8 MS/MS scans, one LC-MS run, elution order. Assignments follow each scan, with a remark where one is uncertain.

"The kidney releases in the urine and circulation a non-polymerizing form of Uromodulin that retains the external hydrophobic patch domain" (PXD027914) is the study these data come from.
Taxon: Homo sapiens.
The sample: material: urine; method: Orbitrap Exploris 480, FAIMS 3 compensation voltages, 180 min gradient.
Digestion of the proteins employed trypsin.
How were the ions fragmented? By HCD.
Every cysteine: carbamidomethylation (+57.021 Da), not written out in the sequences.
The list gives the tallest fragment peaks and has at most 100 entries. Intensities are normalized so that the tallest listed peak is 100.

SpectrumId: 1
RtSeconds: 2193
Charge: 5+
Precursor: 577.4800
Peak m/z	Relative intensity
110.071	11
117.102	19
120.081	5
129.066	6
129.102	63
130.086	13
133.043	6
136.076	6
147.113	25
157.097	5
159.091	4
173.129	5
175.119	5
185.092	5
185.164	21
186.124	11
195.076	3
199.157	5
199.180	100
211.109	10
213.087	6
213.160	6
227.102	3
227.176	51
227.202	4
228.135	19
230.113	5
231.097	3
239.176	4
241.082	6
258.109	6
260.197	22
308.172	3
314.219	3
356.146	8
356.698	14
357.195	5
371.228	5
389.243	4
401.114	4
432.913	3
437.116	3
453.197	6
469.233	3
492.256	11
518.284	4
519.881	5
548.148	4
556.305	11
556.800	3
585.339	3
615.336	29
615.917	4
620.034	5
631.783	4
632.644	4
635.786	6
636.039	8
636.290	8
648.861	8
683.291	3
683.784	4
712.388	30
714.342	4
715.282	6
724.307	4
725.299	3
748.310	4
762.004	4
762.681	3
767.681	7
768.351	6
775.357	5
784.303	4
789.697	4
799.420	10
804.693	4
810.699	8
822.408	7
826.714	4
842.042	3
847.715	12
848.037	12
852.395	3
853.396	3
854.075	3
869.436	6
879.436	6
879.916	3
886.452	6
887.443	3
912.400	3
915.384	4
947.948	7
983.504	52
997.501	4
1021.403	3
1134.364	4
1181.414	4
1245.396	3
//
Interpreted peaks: 147.113 [y1 +K]; 260.197 [y2 +L]; 389.243 [y3 +E]; 518.284 [y4 +E]; 615.336 [y5 +P]; 308.172 [y5 2+]; 712.388 [y6 +P]; 356.698 [y6 2+]; 799.420 [y7 +S]; 886.452 [y8 +S]; 983.504 [y9 +P]; 492.256 [y9 2+]; 556.305 [y10 2+ +K]; 648.861 [y12 2+ +GK]; 432.913 [y12 3+]; 947.948 [y17 2+]; 714.342 [y19 3+ +M(ox)V]; 767.681 [y20 3+ +C]; 810.699 [y21 3+ +E]; 227.176 [b2 +LL]; 129.102 [y1-H2O]; 130.086 [y1-NH3]; 371.228 [y3-H2O]; 869.436 [y8-NH3]; 199.180 [a2]; 157.097 [PS-CO internal]; 185.092 [PS internal]; 185.164 [LV-CO internal]; 186.124 [GK internal]; 213.160 [LV internal]; 227.102 [PE internal]; 228.135 [VQ internal]; 230.113 [QE-CO internal]; 258.109 [QE internal]; 314.219 [GKK internal]; 356.146 [PEE internal]; 437.116 [ECM(ox) internal]; 453.197 [PPEE internal]; 469.233 [PEEL internal]; 110.071 [imm H]; 133.043 [imm C(cam)]
Sequences that fit:
  LLVQECM(ox)VHDCADGKKPSSPPEELK (99%)
Calculated mass: 2882.3613 Da
Precursor error: +0.8 ppm
Share of listed intensity explained: 68%
Source protein: Urokinase-type plasminogen activator (PLAU, P00749)
Taxon: Homo sapiens
Observed mass: 2882.364 Da

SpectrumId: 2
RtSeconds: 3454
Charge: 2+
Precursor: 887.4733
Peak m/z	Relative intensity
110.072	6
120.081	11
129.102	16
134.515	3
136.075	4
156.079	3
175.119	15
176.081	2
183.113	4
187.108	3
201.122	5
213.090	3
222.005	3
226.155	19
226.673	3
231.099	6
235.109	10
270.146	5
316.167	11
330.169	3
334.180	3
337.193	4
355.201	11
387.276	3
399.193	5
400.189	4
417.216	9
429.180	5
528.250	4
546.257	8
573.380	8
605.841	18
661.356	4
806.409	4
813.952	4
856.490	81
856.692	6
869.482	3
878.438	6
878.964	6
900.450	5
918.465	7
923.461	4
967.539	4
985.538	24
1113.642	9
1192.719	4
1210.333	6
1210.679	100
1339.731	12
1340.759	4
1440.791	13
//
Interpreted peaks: 175.119 [y1 +R]; 387.276 [y3 +VI]; 573.380 [y5 +SV]; 856.490 [y8 +PGE]; 985.538 [y9 +E]; 1113.642 [y10 +K]; 1210.679 [y11 +P]; 605.841 [y11 2+]; 1339.731 [y12 +E]; 1440.791 [y13 +T]; 813.952 [y15 2+ +SV]; 235.109 [b2 +FS]; 334.180 [b3 +V]; 918.465 [b8]; 967.539 [y9-H2O]; 661.356 [y12-H2O 2+]; 316.167 [b3-H2O]; 417.216 [b4-H2O]; 546.257 [b5-H2O]; 900.450 [b8-H2O]; 528.250 [b10-NH3 2+]; 878.964 [precursor-NH3 2+]; 187.108 [SV internal]; 213.090 [TE-H2O internal]; 226.155 [PK internal]; 231.099 [TE internal]; 330.169 [VTE internal]; 355.201 [EPK internal]; 120.081 [imm F]
Sequences that fit:
  FSVTEPKEPGESVVIR (99%)
Calculated mass: 1772.9309 Da
Precursor error: +0.7 ppm
Share of listed intensity explained: 79%
Source protein: FRAS1-related extracellular matrix protein 2 (FREM2, Q5SZK8)
Taxon: Homo sapiens
Observed mass: 1772.932 Da

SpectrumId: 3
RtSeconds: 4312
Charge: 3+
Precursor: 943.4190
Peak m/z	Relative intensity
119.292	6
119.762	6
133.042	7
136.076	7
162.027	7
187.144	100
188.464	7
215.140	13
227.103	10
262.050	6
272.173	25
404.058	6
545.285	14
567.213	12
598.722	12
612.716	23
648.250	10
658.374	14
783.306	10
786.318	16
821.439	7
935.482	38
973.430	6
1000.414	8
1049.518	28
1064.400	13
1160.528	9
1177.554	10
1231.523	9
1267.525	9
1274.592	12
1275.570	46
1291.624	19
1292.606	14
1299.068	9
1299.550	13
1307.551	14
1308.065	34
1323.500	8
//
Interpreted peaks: 272.173 [y2 +PR]; 545.285 [y4 +CI]; 658.374 [y5 +L]; 821.439 [y6 +Y]; 935.482 [y8 +GG]; 1049.518 [y9 +N]; 1291.624 [y11 +NQ]; 215.140 [b2 +TI]; 1274.592 [y11-NH3]; 187.144 [a2]; 227.103 [PE internal]; 133.042 [imm C(cam)]; 136.076 [imm Y]
Sequences that fit:
  TIPEACRGDM(ox)MCVNQNGGYLCIPR (45%)
  TIPEACRGDMM(ox)CVNQNGGYLCIPR (45%)
Source protein: Fibulin-5 (FBLN5, Q9UBX5)
Taxon: Homo sapiens
Observed mass: 2827.235 Da

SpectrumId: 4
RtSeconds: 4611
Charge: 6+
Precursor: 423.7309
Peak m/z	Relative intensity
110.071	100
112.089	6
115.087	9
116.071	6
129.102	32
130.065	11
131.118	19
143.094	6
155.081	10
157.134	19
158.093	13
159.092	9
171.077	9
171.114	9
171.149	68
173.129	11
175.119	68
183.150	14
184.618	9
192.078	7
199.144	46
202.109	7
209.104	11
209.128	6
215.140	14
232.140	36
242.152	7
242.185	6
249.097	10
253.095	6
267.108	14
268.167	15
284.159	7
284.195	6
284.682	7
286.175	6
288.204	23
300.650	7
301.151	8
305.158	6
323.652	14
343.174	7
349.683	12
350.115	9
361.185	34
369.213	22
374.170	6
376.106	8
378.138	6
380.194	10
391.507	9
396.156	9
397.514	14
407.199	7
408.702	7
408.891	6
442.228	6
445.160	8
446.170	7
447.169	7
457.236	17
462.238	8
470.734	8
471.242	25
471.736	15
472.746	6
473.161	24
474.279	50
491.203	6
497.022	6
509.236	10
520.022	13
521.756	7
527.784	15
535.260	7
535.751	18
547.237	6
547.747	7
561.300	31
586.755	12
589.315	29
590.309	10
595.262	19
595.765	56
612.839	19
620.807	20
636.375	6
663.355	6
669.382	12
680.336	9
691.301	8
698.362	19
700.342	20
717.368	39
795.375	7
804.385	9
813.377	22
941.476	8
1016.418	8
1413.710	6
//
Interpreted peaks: 175.119 [y1 +R]; 232.140 [y2 +G]; 361.185 [y3 +E]; 561.300 [y5 +SL]; 698.362 [y6 +H]; 349.683 [y6 2+]; 813.377 [y7 +D]; 407.199 [y7 2+]; 941.476 [y8 +K]; 471.242 [y8 2+]; 527.784 [y9 2+ +L]; 612.839 [y11 2+ +GL]; 408.891 [y11 3+]; 669.382 [y12 2+ +L]; 242.152 [b2 +LQ]; 158.093 [y1-NH3]; 343.174 [y3-H2O]; 457.236 [y4-NH3]; 680.336 [y6-H2O]; 795.375 [y7-H2O]; 462.238 [y8-H2O 2+]; 804.385 [b7-NH3]; 284.195 [LGL internal]; 380.194 [IEH internal]; 442.228 [QAIE internal]; 509.236 [IEHE internal]; 110.071 [imm H]; 112.089 [imm R-NH3]
Sequences that fit:
  LQAIEHELHELGLLKDHSLEGR (99%)
Calculated mass: 2536.3398 Da
Precursor error: +0.8 ppm
Share of listed intensity explained: 35%
Source protein: Glutaminyl-peptide cyclotransferase (QPCT, Q16769)
Taxon: Homo sapiens
Observed mass: 2536.342 Da

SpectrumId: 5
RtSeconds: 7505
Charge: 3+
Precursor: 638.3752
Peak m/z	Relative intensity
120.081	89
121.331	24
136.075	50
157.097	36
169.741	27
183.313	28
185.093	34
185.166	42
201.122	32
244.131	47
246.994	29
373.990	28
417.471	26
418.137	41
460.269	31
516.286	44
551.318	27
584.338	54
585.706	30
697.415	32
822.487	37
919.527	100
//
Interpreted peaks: 551.318 [y5]; 822.487 [y8 +TGL]; 919.527 [y9 +P]; 460.269 [y9 2+]; 584.338 [b6]; 697.415 [b7 +I]; 201.122 [y2-NH3]; 185.166 [a2]; 157.097 [PS-CO internal]; 185.093 [PS internal]; 244.131 [TAA internal]; 516.286 [PTGLF internal]; 120.081 [imm F]
Sequences that fit:
  VLQTAAIPSLPTGLFVSAK (90%)
Calculated mass: 1912.1033 Da
Precursor error: +0.2 ppm
Share of listed intensity explained: 68%
Source protein: C3 and PZP-like alpha-2-macroglobulin domain-containing protein 8 (CPAMD8, Q8IZJ3)
Taxon: Homo sapiens
Observed mass: 1912.104 Da

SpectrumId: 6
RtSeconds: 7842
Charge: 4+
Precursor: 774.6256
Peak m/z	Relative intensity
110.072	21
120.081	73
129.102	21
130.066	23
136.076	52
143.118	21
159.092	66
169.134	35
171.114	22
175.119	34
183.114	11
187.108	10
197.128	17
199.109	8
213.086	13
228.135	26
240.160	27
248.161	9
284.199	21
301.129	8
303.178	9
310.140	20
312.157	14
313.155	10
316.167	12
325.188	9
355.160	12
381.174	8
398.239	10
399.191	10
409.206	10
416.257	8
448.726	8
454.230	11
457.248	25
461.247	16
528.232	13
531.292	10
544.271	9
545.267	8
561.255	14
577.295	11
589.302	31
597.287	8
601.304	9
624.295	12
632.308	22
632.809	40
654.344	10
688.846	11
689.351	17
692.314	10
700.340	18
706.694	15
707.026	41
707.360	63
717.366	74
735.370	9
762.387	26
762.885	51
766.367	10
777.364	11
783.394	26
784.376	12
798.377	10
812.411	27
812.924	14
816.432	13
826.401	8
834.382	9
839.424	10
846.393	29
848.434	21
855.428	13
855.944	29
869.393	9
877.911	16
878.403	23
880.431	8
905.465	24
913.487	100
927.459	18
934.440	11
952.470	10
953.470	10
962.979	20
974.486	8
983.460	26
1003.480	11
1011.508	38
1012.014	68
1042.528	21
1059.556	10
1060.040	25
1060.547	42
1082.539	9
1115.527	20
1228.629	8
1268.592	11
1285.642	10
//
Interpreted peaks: 175.119 [y1 +R]; 416.257 [y3 +QL]; 531.292 [y4 +D]; 846.393 [y7 +AED]; 983.460 [y8 +H]; 577.295 [y10 2+ +GL]; 1268.592 [y11 +D]; 692.314 [y12 2+ +D]; 777.364 [y14 2+ +GI]; 834.382 [y15 2+ +N]; 877.911 [y16 2+ +S]; 934.440 [y17 2+ +I]; 952.470 [b8]; 1115.527 [b9 +Y]; 1228.629 [b10 +I]; 869.393 [y16-NH3 2+]; 762.885 [b13-H2O 2+]; 848.434 [b15-NH3 2+]; 905.465 [b16-H2O 2+]; 962.979 [b17-H2O 2+]; 110.072 [imm H]; 120.081 [imm F]; 136.076 [imm Y]; 953.470 [b8 M+1]
Sequences that fit:
  FKYGDLPMYIISNGIDDGLHAEDDQLR (98%)
Calculated mass: 3094.4706 Da
Precursor error: +0.9 ppm
Share of listed intensity explained: 25%
Source protein: Klotho (KL, Q9UEF7)
Taxon: Homo sapiens
Observed mass: 3094.473 Da

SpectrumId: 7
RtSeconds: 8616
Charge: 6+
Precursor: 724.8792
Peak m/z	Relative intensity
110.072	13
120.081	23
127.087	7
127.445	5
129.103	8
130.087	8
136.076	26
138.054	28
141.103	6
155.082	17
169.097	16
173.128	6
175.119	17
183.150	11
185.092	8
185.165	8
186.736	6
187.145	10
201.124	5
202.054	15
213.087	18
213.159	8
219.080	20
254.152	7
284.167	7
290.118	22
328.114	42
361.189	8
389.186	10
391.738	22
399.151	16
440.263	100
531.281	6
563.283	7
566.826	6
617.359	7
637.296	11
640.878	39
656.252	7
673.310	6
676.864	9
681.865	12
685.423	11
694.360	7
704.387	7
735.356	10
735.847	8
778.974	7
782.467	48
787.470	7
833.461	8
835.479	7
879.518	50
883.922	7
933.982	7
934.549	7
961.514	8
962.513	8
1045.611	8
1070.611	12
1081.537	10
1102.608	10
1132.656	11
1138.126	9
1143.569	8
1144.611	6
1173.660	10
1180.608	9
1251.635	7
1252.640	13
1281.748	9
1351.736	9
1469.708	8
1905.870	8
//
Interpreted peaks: 175.119 [y1 +R]; 685.423 [y5]; 782.467 [y6 +P]; 391.738 [y6 2+]; 879.518 [y7 +P]; 440.263 [y7 2+]; 1132.656 [y10 +PGV]; 566.826 [y10 2+]; 1102.608 [y19 2+]; 1138.126 [y20 2+ +A]; 1173.660 [y21 2+ +A]; 219.080 [b2 +AM(ox)]; 290.118 [b3 +A]; 389.186 [b4 +V]; 637.296 [b12 2+]; 155.082 [b2-CH4SO]; 1469.708 [b14-H2O]; 735.356 [b14-H2O 2+]; 361.189 [a4]; 173.128 [SL-CO internal]; 185.092 [PD-CO internal]; 185.165 [VL-CO internal]; 201.124 [SL internal]; 213.087 [PD internal]; 213.159 [VL internal]; 328.114 [PDD internal]; 399.151 [PDDA internal]; 110.072 [imm H]; 120.081 [imm F]; 136.076 [imm Y]
Sequences that fit:
  AM(ox)AVLTDHPYASLTLPDDAAADCLFLRPGLPGVPPFLLHR (90%)
Calculated mass: 4343.2235 Da
Precursor error: +1.8 ppm
Share of listed intensity explained: 58%
Source protein: Putative hydrolase DDAH2 (DDAH2, O95865)
Taxon: Homo sapiens
Observed mass: 4343.232 Da

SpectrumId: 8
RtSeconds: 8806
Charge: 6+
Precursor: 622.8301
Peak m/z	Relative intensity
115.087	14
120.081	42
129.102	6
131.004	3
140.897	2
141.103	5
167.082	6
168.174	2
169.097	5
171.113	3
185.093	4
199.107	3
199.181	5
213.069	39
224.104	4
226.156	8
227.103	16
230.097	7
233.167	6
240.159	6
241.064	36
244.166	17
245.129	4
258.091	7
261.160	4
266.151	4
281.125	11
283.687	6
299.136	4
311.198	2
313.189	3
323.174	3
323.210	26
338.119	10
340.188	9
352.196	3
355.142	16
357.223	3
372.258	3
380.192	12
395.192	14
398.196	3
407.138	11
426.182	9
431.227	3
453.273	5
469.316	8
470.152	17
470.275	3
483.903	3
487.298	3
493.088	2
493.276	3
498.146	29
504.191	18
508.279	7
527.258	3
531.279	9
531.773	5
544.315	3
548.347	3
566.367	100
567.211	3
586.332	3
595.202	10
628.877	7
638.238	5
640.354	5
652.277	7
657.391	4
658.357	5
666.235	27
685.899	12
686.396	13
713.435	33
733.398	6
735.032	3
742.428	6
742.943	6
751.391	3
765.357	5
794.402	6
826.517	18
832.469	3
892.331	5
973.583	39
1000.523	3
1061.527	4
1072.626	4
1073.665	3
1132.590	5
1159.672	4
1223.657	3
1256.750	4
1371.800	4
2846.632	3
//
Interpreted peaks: 244.166 [y2 +PK]; 586.332 [y5 +EGR]; 733.398 [y6 +F]; 832.469 [y7 +V]; 751.391 [y14 2+]; 1000.523 [b29 3+]; 129.102 [y1-H2O]; 226.156 [y2-H2O]; 120.081 [imm F]
Sequences that fit:
  AFLTGPHISLADLVAITELMHPVGAGCQVFEGRPK (60%)
Observed mass: 3730.937 Da